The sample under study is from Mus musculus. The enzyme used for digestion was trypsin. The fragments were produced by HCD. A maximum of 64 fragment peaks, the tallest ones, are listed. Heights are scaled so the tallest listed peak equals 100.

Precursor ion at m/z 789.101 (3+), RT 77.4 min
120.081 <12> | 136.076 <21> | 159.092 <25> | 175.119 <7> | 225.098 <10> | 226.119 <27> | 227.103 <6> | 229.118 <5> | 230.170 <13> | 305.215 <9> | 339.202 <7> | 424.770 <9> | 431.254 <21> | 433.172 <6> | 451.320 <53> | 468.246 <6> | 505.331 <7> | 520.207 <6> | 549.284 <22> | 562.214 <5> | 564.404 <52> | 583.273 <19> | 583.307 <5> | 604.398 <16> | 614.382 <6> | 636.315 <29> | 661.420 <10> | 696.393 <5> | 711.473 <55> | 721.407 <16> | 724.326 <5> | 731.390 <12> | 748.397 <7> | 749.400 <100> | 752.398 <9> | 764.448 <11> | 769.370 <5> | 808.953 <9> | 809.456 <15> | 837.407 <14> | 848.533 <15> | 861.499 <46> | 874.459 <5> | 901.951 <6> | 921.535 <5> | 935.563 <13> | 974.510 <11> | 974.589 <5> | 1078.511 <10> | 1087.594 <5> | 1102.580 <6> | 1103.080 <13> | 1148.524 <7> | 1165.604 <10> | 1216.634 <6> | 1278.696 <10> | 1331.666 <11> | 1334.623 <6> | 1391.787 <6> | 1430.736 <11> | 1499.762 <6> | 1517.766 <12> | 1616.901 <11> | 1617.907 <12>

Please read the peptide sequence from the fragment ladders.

The precursor is at m/z 789.101, its charge is 3+, and its neutral mass is 2364.281 Da.

y series, read from the C-terminus, starting from water plus a proton (19.018):
y1 451.320: +432.302 = K(+304.21)
y2 564.404: +113.084 = L/I
y3 711.473: +147.069 = F
y4 848.533: +137.060 = H
y5 935.563: +87.030 = S
y? 1278.696: +343.133 = unidentified residues
y? 1391.787: +113.091 = L/I
y? 1616.901: +225.114 = possibly P + Q (order not shown)
From the last y ion to the whole peptide (MH+): 748.39 = unidentified residues

b series, N-terminal residue first, counted from a proton (1.007):
b2 549.284: +548.277 = possibly D + E, or M(+15.99) + P, after taking off the terminal +304.21 (order not shown)
b3 636.315: +87.031 = S
b4 749.400: +113.085 = L/I
b6 974.510: +225.110 = possibly P + Q (order not shown)
b7 1087.594: +113.084 = L/I
b8 1216.634: +129.040 = E
b9 1331.666: +115.032 = D
b10 1430.736: +99.070 = V
b11 1517.766: +87.030 = S

Putting the steps together: [548.277]SL[225.110]LEDVSHFLK[TMTpro]. This is not a full sequence. I and L are not distinguished.

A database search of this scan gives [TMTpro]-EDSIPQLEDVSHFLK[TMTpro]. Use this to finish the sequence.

548.277 Da is [TMTpro]-ED, whose residues add up to 548.277.
225.110 Da is PQ, whose residues add up to 225.111.
Whole peptide: calculated 2364.282 Da, measured 2364.281.

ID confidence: 99%
Annotated peaks: imm(F) 120.08; int SH 225.10; int PQ 226.12; cleaved tag 305.22; int IPQ 339.20; y4^2+ 424.77; y1 451.32; int PQLE 468.25; b2 549.28; y2 564.40; int PQLED 583.27; b3 636.32; y9^2+ 696.39; y3 711.47; a4 721.41; b4-18 731.39; b4 749.40; y11^2+ 808.95; y11^2+ iso1 809.46; y4 848.53; y5 935.56; b6 974.51; b7 1087.59; b8 1216.63; y8 1278.70; b9 1331.67; y9 1391.79; b10 1430.74; b11-18 1499.76; b11 1517.77; y11 1616.90; y11 iso1 1617.91